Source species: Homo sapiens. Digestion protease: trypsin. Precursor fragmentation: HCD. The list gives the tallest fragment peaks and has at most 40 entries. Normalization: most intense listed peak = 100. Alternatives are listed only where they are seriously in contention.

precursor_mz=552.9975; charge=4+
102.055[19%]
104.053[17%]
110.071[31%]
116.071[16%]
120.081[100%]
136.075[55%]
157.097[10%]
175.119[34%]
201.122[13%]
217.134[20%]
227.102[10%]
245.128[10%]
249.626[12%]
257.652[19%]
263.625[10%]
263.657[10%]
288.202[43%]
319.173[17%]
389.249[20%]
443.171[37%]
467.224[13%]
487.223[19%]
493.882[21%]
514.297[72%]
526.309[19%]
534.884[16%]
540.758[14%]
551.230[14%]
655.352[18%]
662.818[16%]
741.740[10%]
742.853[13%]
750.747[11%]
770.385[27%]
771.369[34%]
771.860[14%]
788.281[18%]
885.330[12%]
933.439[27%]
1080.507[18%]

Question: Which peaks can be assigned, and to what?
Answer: 102.06 -> Imm-E, 110.07 -> Imm-H, 120.08 -> Imm-F, 136.08 -> Imm-Y, 157.10 -> a(2), 175.12 -> y(1), 217.13 -> internal PF-CO, 245.13 -> internal PF, 263.63 -> b(5)++, 263.66 -> y(4)++, 288.20 -> y(2), 319.17 -> y(5)-H2O++, 389.25 -> y(3), 443.17 -> b(8)++, 467.22 -> y(7)++, 526.31 -> y(4), 540.76 -> y(8)++, 655.35 -> y(5), 662.82 -> y(10)++, 770.39 -> y(6), 885.33 -> b(8), 933.44 -> y(7), 1080.51 -> y(8)

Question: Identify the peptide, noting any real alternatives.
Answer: PSGFHEDDPFFYDEHTLR
Confidence: almost certain, 99%

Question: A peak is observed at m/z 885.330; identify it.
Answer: The ion at m/z 885.330 is b(8), corresponding to the first 8 residues (PSGFHEDD), charge 1+.

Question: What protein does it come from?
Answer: FXYD domain-containing ion transport regulator 5 (FXYD5, Q96DB9), residues 126 to 143.

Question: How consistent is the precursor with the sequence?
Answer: Compared with the calculated m/z (552.9960), the error amounts to +2.7 ppm.